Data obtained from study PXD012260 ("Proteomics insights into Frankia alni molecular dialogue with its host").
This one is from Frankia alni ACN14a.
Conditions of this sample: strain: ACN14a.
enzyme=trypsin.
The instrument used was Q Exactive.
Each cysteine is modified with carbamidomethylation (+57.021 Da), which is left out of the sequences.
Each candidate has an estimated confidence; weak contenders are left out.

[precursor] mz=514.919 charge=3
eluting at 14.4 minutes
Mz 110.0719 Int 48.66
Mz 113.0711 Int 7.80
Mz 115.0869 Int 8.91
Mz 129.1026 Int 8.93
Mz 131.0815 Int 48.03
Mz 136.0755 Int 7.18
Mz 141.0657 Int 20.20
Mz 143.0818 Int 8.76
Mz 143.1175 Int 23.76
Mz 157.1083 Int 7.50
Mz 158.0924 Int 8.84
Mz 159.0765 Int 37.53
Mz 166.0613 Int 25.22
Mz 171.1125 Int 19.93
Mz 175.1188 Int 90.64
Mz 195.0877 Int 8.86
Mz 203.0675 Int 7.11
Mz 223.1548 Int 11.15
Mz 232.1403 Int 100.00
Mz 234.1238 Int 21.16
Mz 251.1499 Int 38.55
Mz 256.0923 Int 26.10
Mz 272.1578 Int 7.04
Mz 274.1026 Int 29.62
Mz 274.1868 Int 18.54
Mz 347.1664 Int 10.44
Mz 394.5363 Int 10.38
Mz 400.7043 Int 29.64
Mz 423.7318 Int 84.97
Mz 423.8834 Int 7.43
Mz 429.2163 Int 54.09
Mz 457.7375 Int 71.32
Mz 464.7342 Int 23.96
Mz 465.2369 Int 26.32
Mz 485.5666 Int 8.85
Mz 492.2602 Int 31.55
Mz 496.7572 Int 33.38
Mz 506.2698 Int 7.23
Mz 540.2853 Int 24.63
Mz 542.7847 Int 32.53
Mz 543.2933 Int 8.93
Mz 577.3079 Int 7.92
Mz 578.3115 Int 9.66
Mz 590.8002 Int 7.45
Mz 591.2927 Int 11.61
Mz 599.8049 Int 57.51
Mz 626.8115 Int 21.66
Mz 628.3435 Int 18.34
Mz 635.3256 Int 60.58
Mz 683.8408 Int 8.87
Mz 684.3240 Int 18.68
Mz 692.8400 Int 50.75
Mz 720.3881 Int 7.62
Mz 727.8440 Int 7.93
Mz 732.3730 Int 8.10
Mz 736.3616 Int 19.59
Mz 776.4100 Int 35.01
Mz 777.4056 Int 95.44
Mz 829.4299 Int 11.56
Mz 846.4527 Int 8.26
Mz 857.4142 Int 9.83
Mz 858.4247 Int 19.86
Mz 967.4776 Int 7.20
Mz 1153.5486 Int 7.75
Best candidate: ASDANTHPFVRDGR
Confidence: 99%
Modifications: none | Calculated mass: 1541.7335 Da | Matched intensity: 55% | Bonds covered: 10 of 13 | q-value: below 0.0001 | Protein: Glutamine amidotransferase type-2 domain-containing protein (FRAAL6624, Q0RBD9) | Protein positions: 88-101 | Species: Frankia alni | Residues the ladder does not order: P8-R11
Marked peaks: 110.07 H immonium, 131.08 a2, 141.07 b2-18, 157.11 y1-18, 158.09 y1-17, 159.08 b2, 175.12 y1, 203.07 int(SD), 232.14 y2, 256.09 b3-18, 274.10 b3, 347.17 y3, 423.73 y7^2+, 423.88 y11^3+, 492.26 y8^2+, 542.78 y9^2+, 590.80 y10-18^2+, 591.29 y10-17^2+, 599.80 y10^2+, 626.81 y11-17^2+, 635.33 y11^2+, 683.84 y12-18^2+, 684.32 y12-17^2+, 692.84 y12^2+, 727.84 y13-17^2+, 732.37 y6-17, 736.36 y13^2+, 829.43 y7-17, 846.45 y7